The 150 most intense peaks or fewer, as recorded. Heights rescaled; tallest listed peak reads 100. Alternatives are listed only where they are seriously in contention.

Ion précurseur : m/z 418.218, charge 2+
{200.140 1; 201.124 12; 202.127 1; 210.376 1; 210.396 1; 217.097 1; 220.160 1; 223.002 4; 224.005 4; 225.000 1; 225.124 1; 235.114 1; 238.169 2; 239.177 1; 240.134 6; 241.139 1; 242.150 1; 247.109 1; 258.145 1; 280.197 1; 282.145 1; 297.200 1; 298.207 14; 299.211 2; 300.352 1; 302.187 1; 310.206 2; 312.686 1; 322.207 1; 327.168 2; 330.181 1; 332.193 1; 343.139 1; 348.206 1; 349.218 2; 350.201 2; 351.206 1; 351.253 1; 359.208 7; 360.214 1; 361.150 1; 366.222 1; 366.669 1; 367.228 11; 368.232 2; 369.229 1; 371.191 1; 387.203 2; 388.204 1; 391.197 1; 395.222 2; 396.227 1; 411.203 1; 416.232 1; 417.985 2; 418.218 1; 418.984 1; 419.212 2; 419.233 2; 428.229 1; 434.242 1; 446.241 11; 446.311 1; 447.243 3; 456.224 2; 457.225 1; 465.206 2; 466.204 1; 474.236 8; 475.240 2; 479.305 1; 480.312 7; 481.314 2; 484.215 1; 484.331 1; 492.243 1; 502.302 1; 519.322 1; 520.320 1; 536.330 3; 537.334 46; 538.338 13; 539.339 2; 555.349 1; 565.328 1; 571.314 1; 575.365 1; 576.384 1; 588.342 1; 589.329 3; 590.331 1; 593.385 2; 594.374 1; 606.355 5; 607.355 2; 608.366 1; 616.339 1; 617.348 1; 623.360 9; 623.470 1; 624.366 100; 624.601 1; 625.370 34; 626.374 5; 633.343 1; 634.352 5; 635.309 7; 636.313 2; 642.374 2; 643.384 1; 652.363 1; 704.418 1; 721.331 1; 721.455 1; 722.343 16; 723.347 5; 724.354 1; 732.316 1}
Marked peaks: 201.124 b2 | 202.127 b2 isotope | 240.134 b3-H2O | 241.139 b3-H2O isotope | 258.145 b3 | 280.197 y2-H2O | 298.207 y2 | 299.211 y2 isotope | 312.686 y6-H3PO4 2+ | 367.228 y3-H3PO4 | 368.232 y3-H3PO4 isotope | 369.229 p-H3PO4 2+ | 418.218 p 2+ | 465.206 y3 | 466.204 y3 isotope | 480.312 y4-H3PO4 | 481.314 y4-H3PO4 isotope | 537.334 y5-H3PO4 | 538.338 y5-H3PO4 isotope | 539.339 y5-H3PO4 2nd isotope | 624.366 y6-H3PO4 | 625.370 y6-H3PO4 isotope | 626.374 y6-H3PO4 2nd isotope | 635.309 y5 | 636.313 y5 isotope | 722.343 y6 | 723.347 y6 isotope | 724.354 y6 2nd isotope
Shortlist:
1) LSGLS[+79.9663]FK[+4.0251]: 0.99
PTMs: phosphorylation on S5 and a SILAC label on K7; Monoisotopic mass: 834.4190 Da; Bond coverage: 5 of 6; Source protein: MARCKS-related protein (MARCKSL1, P49006); Protein positions: 100-106; Taxon: Homo sapiens; Residues whose order the peaks leave open: F6-K7

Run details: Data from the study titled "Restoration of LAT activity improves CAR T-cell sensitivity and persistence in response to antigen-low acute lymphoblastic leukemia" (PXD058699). Sample origin: Homo sapiens. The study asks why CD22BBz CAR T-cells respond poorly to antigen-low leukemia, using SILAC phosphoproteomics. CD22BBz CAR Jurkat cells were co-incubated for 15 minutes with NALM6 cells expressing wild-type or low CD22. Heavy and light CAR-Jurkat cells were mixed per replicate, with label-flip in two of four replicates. Proteolysis: trypsin. Spectra from Q Exactive HF-X, fragmentation method HCD.